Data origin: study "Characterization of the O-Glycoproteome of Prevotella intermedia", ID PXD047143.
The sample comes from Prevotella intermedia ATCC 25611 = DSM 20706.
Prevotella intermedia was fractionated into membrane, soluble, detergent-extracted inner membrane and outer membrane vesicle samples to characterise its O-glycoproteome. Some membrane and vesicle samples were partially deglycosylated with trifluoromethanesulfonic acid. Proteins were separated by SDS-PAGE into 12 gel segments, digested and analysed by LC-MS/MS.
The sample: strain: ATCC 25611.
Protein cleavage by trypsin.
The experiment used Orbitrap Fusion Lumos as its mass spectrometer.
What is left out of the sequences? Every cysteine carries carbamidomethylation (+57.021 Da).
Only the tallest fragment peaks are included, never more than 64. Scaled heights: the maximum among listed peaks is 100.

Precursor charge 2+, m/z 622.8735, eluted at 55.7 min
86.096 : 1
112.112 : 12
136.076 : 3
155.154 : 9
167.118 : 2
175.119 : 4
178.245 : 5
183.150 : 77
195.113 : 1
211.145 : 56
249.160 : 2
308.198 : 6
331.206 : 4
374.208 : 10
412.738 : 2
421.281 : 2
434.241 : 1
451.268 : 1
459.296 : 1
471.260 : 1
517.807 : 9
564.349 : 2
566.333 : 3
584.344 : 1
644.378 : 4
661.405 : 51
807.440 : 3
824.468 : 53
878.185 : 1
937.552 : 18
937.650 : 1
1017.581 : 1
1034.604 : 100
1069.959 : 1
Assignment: (+26)-IAPIYPLYLR
Probability: 70%
Measured neutral mass: 1243.732 Da
Interpreted peaks: Imm-L/I = 86.096 | a1 = 112.112 | Imm-Y = 136.076 | y1 = 175.119 | a2 = 183.150 | b2 = 211.145 | b3 = 308.198 | y5++ = 331.206 | int. PIY = 374.208 | y6++ = 412.738 | b4 = 421.281 | y3-NH3 = 434.241 | y3 = 451.268 | int. PIYP = 471.260 | y8++ = 517.807 | y4 = 564.349 | b5-H2O = 566.333 | b5 = 584.344 | y5-NH3 = 644.378 | y5 = 661.405 | y6-NH3 = 807.440 | y6 = 824.468 | y7 = 937.552 | y8-NH3 = 1017.581 | y8 = 1034.604